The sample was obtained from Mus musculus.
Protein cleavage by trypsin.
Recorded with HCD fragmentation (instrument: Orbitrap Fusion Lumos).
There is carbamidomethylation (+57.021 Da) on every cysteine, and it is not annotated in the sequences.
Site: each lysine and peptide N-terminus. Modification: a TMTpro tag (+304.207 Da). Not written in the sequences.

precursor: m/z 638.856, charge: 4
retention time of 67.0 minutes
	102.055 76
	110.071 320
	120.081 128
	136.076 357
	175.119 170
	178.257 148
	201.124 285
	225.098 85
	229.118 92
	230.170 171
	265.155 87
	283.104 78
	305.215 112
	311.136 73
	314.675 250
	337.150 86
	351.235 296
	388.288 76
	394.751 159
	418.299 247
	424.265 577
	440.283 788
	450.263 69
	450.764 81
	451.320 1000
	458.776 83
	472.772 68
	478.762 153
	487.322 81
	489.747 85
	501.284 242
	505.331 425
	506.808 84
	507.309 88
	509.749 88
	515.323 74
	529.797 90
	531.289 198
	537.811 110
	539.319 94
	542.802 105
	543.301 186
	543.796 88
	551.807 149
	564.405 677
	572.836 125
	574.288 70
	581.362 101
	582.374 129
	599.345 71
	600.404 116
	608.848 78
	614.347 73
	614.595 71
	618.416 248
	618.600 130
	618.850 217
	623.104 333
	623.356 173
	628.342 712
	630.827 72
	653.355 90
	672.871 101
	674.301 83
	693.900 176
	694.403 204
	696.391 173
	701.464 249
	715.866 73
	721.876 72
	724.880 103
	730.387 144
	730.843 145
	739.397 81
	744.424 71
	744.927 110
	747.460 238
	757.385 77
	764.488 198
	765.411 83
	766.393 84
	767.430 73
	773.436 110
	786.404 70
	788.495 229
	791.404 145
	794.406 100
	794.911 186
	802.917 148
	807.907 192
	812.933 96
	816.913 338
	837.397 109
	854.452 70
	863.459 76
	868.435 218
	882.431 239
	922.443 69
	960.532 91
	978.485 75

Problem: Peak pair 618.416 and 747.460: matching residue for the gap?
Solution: A difference of 129.044 is observed; it matches glutamate (E), residue mass 129.043.

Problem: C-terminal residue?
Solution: K (lysine).

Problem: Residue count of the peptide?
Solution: 17 residues.

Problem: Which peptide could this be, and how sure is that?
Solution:
* ISIEM(ox)NGTLEDQLSHLK: 99%

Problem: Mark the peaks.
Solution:
ion	m/z
y1	451.320
y2	564.405
y3	701.464
y3^2	351.235
y4	788.495
y4^2	394.751
y6^2	515.323
y7^2	572.836
y9^2	693.900
y10^2	744.424
b1	418.299
b2	505.331
b3	618.416
b4	747.460
y6-17^2	506.808
b2-18	487.322
b3-18	600.404
E immonium	102.055
H immonium	110.071
cleaved tag	305.215
y6-17^2 13C	507.309
y9^2 13C	694.403
y10^2 13C	744.927

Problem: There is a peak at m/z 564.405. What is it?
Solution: That peak, m/z 564.405, is y2: the last 2 residues (LK), charge 1+.

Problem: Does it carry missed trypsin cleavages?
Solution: Zero.

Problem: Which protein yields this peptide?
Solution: Alpha-actinin-4 (Actn4, P57780), residues 676 to 692.